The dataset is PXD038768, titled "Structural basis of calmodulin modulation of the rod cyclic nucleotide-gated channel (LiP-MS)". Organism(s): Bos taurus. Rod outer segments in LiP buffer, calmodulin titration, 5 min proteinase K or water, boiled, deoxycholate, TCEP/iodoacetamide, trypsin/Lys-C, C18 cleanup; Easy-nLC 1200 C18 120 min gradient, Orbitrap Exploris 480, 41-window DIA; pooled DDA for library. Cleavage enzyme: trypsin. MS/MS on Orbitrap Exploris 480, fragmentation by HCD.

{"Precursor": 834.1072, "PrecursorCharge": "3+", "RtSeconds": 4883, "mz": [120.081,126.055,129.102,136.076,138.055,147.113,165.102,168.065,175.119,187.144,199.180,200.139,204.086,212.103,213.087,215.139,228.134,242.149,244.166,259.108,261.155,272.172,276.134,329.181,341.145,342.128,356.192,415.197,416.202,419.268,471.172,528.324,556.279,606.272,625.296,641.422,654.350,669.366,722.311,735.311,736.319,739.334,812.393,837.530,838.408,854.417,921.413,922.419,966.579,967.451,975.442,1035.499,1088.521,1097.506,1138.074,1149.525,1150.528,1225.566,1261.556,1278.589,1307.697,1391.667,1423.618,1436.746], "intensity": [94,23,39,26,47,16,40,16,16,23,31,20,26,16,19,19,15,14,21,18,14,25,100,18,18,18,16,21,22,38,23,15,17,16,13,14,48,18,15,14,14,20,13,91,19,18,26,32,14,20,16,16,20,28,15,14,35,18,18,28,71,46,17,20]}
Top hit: LLPNENGINVEPDEEPVIQKPR
Match confidence: highly likely
Modifications: none | Error: +1.1 ppm | Protein: Transmembrane protein 237 (TMEM237, E1BN97) | Position in protein: 101-122 | Organism: Bos taurus | Order taken from the database: L1-V10, P12-E14, P16-I18, Q19-K20
Annotation: 175.119 -> y1 | 272.172 -> y2 | 528.324 -> y4 | 837.530 -> y7 | 419.268 -> y7^2+ | 966.579 -> y8 | 1307.697 -> y11 | 654.350 -> y11^2+ | 1436.746 -> y12 | 199.180 -> a2 | 341.145 -> int(PNE) | 342.128 -> int(EPD) | 471.172 -> int(EPDE) | 625.296 -> int(PNENGI)